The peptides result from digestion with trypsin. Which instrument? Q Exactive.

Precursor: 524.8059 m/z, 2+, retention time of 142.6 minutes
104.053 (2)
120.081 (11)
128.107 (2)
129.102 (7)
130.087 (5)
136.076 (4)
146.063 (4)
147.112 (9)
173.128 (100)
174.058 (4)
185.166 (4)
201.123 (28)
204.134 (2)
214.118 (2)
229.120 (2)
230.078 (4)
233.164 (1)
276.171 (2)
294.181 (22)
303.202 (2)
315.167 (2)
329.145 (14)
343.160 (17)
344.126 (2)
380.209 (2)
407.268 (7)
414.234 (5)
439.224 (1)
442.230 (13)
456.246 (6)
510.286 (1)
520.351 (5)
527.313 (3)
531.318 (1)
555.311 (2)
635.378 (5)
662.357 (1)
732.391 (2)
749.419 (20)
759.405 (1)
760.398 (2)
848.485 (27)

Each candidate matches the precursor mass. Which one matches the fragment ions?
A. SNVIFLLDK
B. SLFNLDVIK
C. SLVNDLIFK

Option C, SLVNDLIFK. How many b and y ions does each candidate match? 3 for A, 3 for B and 9 for C.

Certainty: confident
What each peak is: y1 147.112; y2 294.181; y3 407.268; y4 520.351; y5 635.378; y6 749.419; y7 848.485; b2 201.123; b4 414.234; y1-18 129.102; y1-17 130.087; y2-18 276.171; y6-17 732.391; a2 173.128; VN internal 214.118; DL internal 229.120; ND internal 230.078; VND internal 329.145; NDL internal 343.160; LVND internal 442.230; NDLI internal 456.246; imm. F 120.081